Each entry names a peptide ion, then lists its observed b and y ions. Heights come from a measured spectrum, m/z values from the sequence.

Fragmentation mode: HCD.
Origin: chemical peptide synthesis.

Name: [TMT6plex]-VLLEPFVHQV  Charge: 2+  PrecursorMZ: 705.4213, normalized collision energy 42
118.0863	2% <y(1)>
246.1448	6% <y(2)>
329.2386	41% <b(1)>
383.2037	18% <y(3)>
442.3227	52% <b(2)>
482.2722	1% <y(4)>
555.4067	44% <b(3)>
684.4493	100% <b(4)>
726.3933	1% <y(6)>
781.5021	12% <b(5)>
928.5705	24% <b(6)>
1027.6389	7% <b(7)>

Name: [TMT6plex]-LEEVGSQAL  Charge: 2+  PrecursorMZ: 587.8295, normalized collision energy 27
132.1019	27% <y(1)>
203.1390	66% <y(2)>
331.1976	6% <y(3)>
472.2969	7% <b(2)>
601.3395	66% <b(3)>
700.4079	100% <b(4)>
757.4293	79% <b(5)>
844.4614	47% <b(6)>
972.5200	82% <b(7)>
1043.5570	16% <b(8)>

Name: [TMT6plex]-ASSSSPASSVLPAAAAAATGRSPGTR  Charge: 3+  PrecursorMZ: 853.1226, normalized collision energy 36
175.1190	43% <y(1)>
301.2073	29% <b(1)>
388.2393	29% <b(2)>
430.2408	29% <y(4)>
475.2714	14% <b(3)>
517.2729	14% <y(5)>
562.3034	29% <b(4)>
649.3354	100% <b(5)>
677.8629	86% <y(15)^2>
734.4050	29% <y(16)^2>
817.4253	29% <b(7)>
831.4431	14% <y(8)>
904.4573	14% <b(8)>
955.0161	86% <y(21)^2>
991.4894	57% <b(9)>
998.5322	29% <y(22)^2>
1042.0482	29% <y(23)^2>
1085.5642	29% <y(24)^2>
1090.5577	57% <b(10)>
1129.0802	57% <y(25)^2>
1192.1244	29% <b(25)^2>
1203.6418	57% <b(11)>
1354.7186	57% <y(15)>